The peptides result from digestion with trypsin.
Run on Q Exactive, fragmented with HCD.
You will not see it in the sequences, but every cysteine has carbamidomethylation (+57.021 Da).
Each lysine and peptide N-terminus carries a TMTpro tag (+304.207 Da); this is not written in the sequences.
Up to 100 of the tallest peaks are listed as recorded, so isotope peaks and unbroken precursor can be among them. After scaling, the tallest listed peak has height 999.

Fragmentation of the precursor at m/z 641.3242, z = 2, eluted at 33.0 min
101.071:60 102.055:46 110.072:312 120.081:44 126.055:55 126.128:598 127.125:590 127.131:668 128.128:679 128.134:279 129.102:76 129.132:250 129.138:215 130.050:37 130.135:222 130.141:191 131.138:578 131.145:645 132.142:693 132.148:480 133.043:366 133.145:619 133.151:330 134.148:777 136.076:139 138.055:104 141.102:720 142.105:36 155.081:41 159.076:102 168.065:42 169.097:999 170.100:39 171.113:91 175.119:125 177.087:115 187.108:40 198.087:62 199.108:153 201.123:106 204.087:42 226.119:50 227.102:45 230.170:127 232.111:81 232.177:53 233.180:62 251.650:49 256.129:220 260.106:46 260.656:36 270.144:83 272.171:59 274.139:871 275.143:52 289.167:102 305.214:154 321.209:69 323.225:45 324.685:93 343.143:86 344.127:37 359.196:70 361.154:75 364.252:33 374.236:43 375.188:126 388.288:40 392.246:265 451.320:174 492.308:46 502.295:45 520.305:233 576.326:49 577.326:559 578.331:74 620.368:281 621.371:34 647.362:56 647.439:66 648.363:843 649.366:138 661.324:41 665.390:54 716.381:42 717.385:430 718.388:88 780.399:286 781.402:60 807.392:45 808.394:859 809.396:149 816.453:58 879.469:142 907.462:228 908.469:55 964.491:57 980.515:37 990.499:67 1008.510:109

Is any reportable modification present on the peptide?
No, none.

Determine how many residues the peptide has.
Residue count: 10.

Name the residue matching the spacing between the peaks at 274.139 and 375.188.
A residue mass of 101.048, that of threonine (T), matches the observed gap of 101.049.

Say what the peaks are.
101.071: imm(Q)
126.128: tag reporter
127.125: tag reporter
127.131: tag reporter
128.128: tag reporter
128.134: tag reporter
129.132: tag reporter
129.138: tag reporter
130.135: tag reporter
130.141: tag reporter
131.138: tag reporter
131.145: tag reporter
132.142: tag reporter
132.148: tag reporter
133.043: imm(C(cam))
133.145: tag reporter
133.151: tag reporter
134.148: tag reporter
141.102: internal PA-CO
142.105: internal PA-CO iso1
159.076: y2-H2O
169.097: internal PA
170.100: internal PA iso1
171.113: internal TP-CO
177.087: y2
199.108: internal TP
201.123: internal VT
232.111: internal CV-CO
256.129: y3-H2O
260.106: internal CV
270.144: internal TPA
274.139: y3
275.143: y3 iso1
305.214: whole tag
343.143: internal CVT-H2O
361.154: internal CVT
364.252: a1
375.188: y4
392.246: b1
492.308: a2
502.295: b2-H2O
520.305: b2
577.326: b3
578.331: b3 iso1
620.368: a4
621.371: a4 iso1
648.363: b4
649.366: b4 iso1
780.399: a5
781.402: a5 iso1
808.394: b5
809.396: b5 iso1
879.469: a6
907.462: b6
908.469: b6 iso1
980.515: a7
990.499: b7-H2O
1008.510: b7

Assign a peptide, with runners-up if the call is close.
SQGACVTPAS - 0.99

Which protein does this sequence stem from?
GTP-binding protein 1 (GTPBP1, O00178), residues 658 to 667.

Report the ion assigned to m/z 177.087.
You are looking at y2 at m/z 177.087, which corresponds to the last 2 residues (AS), charge 1+.

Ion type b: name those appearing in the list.
b1, b2, b3, b4, b5, b6 and b7.

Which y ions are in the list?
y2, y3 and y4.